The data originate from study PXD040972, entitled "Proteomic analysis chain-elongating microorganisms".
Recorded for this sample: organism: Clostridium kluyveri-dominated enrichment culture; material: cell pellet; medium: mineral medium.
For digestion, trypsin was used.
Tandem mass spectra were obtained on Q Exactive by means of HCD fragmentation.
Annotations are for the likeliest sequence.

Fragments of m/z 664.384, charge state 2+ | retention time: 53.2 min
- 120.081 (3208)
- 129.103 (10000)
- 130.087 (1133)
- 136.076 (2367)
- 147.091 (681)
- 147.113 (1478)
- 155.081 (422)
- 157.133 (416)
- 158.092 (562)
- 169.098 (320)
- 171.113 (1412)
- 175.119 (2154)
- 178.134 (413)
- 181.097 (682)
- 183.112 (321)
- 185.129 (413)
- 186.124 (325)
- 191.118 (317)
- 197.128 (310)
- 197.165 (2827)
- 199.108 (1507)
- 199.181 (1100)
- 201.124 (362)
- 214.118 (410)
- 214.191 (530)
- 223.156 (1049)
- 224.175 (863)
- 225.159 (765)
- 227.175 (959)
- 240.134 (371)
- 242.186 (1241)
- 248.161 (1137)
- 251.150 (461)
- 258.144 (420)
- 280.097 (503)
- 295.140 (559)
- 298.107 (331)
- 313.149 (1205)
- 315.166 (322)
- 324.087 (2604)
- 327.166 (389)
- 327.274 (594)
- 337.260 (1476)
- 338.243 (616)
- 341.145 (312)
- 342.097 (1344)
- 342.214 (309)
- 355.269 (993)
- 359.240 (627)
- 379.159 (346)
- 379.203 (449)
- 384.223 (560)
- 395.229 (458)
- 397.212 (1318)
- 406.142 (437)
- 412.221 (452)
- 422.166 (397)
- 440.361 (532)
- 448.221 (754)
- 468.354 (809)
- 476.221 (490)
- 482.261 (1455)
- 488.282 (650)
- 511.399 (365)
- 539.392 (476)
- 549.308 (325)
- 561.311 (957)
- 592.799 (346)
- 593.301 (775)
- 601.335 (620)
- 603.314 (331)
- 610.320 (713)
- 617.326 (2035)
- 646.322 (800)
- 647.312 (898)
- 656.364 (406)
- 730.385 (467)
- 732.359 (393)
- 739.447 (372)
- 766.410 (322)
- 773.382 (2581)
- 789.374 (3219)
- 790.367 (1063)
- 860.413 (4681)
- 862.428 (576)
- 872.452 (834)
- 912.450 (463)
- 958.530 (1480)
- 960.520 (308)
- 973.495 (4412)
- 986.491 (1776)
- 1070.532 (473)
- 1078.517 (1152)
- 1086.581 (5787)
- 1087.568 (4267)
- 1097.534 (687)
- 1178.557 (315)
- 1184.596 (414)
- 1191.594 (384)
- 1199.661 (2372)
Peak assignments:
y1 +R: 175.119
y3 +AL: 359.240
y4 +E: 488.282
y5 +E: 617.326
y6 +D: 732.359
y7 +G: 789.374
y8 +A: 860.413
y9 +L: 973.495
y10 +L: 1086.581
y11 +L: 1199.661
b2 +KL: 242.186
b3 +L: 355.269
b4 +L: 468.354
b5 +A: 539.392
y1-17: 158.092
y3-17: 342.214
b2-18: 224.175
b2-17: 225.159
b3-18: 337.260
b3-17: 338.243
a2: 214.191
a3: 327.274
a4: 440.361
a5: 511.399
Potential peptides:
1. KLLLAGDEEALR (99%)
Matched intensity: 33%